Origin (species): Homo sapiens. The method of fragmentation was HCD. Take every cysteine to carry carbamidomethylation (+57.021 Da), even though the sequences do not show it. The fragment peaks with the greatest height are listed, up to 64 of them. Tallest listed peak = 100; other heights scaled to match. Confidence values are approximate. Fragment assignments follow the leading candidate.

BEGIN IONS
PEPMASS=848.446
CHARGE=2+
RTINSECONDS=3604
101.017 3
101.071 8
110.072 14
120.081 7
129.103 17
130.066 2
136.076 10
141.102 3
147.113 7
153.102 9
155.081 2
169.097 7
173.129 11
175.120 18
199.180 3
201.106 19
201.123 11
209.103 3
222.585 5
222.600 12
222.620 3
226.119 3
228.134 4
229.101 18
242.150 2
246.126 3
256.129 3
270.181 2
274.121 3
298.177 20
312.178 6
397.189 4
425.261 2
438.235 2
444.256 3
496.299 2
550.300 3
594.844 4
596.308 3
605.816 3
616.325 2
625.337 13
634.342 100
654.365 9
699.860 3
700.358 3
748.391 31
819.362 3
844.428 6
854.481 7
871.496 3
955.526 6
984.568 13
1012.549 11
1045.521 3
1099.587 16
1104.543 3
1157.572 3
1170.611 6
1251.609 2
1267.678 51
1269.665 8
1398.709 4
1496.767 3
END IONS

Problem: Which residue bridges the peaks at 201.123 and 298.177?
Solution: The observed gap, 97.054, agrees with the residue mass of proline (P), 97.053.

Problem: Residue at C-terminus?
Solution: R = arginine.

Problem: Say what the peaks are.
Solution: 175.12 is y1; 312.18 is y2; 425.26 is y3; 496.30 is y4; 654.37 is y6; 854.48 is y8; 955.53 is y9; 1012.55 is y10; 1099.59 is y11; 550.30 is y11++; 1170.61 is y12; 1267.68 is y13; 634.34 is y13++; 1398.71 is y14; 699.86 is y14++; 748.39 is y15++; 201.12 is b2; 298.18 is b3; 625.34 is y13-H2O++; 173.13 is a2; 270.18 is a3; 141.10 is int PA-CO; 169.10 is int PA; 201.11 is int PM-CO; 229.10 is int PM; 256.13 is int PAS; 397.19 is int PMPA; 110.07 is imm(H); 700.36 is y14++ 13C

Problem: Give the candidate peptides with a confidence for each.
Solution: {"SLPMPASGTSLSAAIHR": "very strong, 99%"}